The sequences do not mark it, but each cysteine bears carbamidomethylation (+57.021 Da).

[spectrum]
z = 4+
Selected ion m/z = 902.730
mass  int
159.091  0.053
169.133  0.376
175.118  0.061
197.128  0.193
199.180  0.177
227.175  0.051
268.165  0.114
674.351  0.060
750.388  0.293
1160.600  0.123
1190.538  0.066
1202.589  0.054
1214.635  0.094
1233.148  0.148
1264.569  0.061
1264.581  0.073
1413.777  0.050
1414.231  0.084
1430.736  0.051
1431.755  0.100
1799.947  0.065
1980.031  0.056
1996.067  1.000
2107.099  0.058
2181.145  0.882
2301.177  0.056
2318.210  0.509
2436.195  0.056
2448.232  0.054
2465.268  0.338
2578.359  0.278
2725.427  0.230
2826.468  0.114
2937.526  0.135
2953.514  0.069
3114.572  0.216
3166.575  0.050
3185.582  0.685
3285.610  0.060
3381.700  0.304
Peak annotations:
internal PV-CO	169.133
y(1)	175.118
internal PV	197.128
a(2)	199.180
b(2)	227.175
internal PVA	268.165
y(6)	750.388
y(10)-H2O	1202.589
y(21)^2+	1233.148
y(12)	1430.736
y(15)	1799.947
y(17)	1996.067
y(18)-NH3	2107.099
y(19)	2181.145
y(20)-NH3	2301.177
y(20)	2318.210
y(21)-NH3	2448.232
y(21)	2465.268
y(22)	2578.359
y(23)	2725.427
y(24)	2826.468
y(25)-NH3	2937.526
y(27)	3185.582
y(29)	3381.700
Likeliest peptide: LLPVACQTFLFHGQPVVNRPLNLQDQQTFAR
P(correct): 90%
Next best: nothing close
Molecular formula: C163H255N47O44S | Calculated monoisotopic mass: 3606.8882 Da | Share of listed intensity explained: 83% | Bond coverage: 13 of 30 | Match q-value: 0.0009 | Source protein: Tumor necrosis factor receptor type 1-associated DEATH domain protein (Tradd, A0A061I729) | Position in protein: 192-222 | Species: Cricetulus griseus | Observed mass: 3606.891 Da

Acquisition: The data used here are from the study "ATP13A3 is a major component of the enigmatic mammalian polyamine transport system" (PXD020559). The sample originates from Cricetulus griseus. Recorded for this sample: strain: CHO cells; material: cells; extract: membrane fraction. The protease here was trypsin. MS instrument: Q Exactive HF. Multiply charged fragments may be listed at their singly charged m/z, since the data were charge-deconvoluted.